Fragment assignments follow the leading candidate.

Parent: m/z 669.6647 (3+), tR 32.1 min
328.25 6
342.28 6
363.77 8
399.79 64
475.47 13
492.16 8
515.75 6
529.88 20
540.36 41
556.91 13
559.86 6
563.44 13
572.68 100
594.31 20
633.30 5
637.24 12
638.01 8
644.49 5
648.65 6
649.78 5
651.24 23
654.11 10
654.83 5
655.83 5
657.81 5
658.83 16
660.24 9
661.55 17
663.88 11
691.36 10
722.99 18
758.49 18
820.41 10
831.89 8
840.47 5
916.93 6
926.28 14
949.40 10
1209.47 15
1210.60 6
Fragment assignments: 328.25 is y2-NH3 | 342.28 is b4++ | 399.79 is b5++ | 475.47 is y7++ | 492.16 is y3 | 529.88 is b7++ | 563.44 is y4 | 594.31 is b8++ | 658.83 is b9++ | 663.88 is parent-H2O+++ | 691.36 is y5 | 722.99 is b10++ | 758.49 is b11++ | 820.41 is y6 | 831.89 is b12++ | 916.93 is b13++ | 949.40 is y7 | 1209.47 is y9 | 1210.60 is y9 isotope
Top hit: (tmt)-RPAEDMEEEQAFK(ac)R
Estimated confidence: 0.99
Could also be: nothing close
Modified residues: a TMT 6/10/11-plex tag on the N-terminus and acetylation on K13; Formula: C82[13C]4H136N23[15N]O29S; Precursor mass error: -0.4 ppm; Explained intensity: 47%; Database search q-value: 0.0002; Organism: Homo sapiens; Neutral mass: 2005.972 Da; Order taken from the database: R1-E4, M6-E7

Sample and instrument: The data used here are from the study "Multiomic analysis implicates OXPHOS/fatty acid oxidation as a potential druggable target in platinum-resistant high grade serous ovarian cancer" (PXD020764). Species: Homo sapiens. Experimental condition: material: cells; health: high grade serous ovarian cancer; extract: acetyl-lysine peptide enrichment (acetylome); multiplexed conditions: cell line pairs (platinum-sensitive and resistant), carboplatin 8 h, 24 h or vehicle, plus bridge channel. Cleaved with trypsin. MS instrument: Orbitrap Fusion | fragmentation: CID. Fragments were measured at unit resolution, so match them within 0.5 m/z.